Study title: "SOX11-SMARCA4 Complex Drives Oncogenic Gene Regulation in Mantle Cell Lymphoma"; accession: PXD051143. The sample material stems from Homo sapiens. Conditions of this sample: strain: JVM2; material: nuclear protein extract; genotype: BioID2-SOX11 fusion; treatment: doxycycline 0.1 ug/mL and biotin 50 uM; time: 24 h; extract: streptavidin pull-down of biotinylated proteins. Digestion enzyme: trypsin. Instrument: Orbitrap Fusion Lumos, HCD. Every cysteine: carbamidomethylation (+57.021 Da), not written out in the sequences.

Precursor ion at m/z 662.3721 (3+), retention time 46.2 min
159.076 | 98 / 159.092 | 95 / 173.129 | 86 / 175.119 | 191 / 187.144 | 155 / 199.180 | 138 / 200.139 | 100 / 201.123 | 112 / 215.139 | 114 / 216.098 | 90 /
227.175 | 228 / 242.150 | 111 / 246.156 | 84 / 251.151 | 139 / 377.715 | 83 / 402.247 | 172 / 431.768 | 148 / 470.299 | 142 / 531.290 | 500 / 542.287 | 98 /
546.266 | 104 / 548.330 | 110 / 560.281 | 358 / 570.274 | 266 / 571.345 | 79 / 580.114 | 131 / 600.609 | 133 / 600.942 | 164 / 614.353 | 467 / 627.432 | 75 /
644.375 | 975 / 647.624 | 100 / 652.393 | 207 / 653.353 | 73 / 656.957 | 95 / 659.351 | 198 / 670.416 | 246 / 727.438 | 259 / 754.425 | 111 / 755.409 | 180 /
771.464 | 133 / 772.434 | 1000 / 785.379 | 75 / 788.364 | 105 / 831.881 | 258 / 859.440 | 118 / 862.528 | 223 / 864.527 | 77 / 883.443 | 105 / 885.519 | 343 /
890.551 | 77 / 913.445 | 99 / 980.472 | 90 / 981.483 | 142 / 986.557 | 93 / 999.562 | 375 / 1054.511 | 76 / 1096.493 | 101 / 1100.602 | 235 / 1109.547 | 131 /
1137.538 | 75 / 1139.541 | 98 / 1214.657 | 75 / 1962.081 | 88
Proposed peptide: LDKLTVTSQNLQLENLR
Reliability: secure
Calculated monoisotopic mass: 1984.0953 Da | Intensity explained: 48% | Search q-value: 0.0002 | Organism: Homo sapiens | Observed mass: 1984.094 Da | Residues the ladder does not order: L1-L4, S8-Q9, N15-L16
Peaks accounted for: 175.119: y1, 402.247: y3, 531.290: y4, 644.375: y5, 772.434: y6, 885.519: y7, 999.562: y8, 1214.657: y10, 470.299: b4, 571.345: b5, 670.416: b6, 771.464: b7, 986.557: b9, 1100.602: b10, 755.409: y6-NH3, 542.287: b10-NH3++, 201.123: a2, 187.144: LT-CO internal, 215.139: LT internal, 216.098: SQ internal, 242.150: LQ internal